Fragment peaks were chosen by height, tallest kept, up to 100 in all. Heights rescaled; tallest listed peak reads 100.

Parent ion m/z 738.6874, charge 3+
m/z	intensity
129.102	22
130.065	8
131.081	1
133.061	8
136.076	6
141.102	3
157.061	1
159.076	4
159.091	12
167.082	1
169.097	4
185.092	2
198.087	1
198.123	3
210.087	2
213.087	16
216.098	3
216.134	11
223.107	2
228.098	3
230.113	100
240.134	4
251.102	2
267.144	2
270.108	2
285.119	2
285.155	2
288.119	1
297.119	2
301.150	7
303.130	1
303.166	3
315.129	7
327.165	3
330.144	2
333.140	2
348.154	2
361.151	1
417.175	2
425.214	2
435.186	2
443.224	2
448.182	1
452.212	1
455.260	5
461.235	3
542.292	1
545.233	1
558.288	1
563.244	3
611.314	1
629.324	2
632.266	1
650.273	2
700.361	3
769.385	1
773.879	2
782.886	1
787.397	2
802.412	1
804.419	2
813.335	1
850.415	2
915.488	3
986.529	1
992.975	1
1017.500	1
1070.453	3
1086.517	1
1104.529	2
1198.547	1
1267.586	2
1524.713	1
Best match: ASSSKPAASKPSYSQSYWAPN
Certainty: 0.99
PTMs: none | Precursor mass error: +0.7 ppm | Cleavages seen: 12 of 20 | Precursor neutral mass: 2213.040 Da | Order not shown by the fragments: A1-S2, P11-S16, Y17-W18
Peak assignments:
ion	m/z
a2	131.08
y1	133.06
imm(Y)	136.08
PA-28 internal	141.10
b2	159.08
imm(W)	159.09
PS-18 internal	167.08
PA internal	169.10
PS internal	185.09
SQ-18 internal	198.09
SK-18 internal	198.12
y2-17	213.09
SQ internal	216.10
SK internal	216.13
SY-28 internal	223.11
b3-18	228.10
y2	230.11
PAA internal	240.13
SY internal	251.10
SQS-18 internal	285.12
SSK-18 internal	285.16
y3	301.15
SQS internal	303.13
SSK internal	303.17
b4-18	315.13
PAAS internal	327.17
PSY-18 internal	330.14
b4	333.14
PSY internal	348.15
PSYS internal	435.19
b5-18	443.22
PAASK internal	455.26
b5	461.24
b6	558.29
PSYSQ internal	563.24
b7-18	611.31
b7	629.32
PSYSQS internal	650.27
b8	700.36
b9-18	769.39
b16-18^2	773.88
b16^2	782.89
b9	787.40
b10	915.49
b19^2	992.98

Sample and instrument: Protease for the digest: trypsin. The data come from Orbitrap Fusion.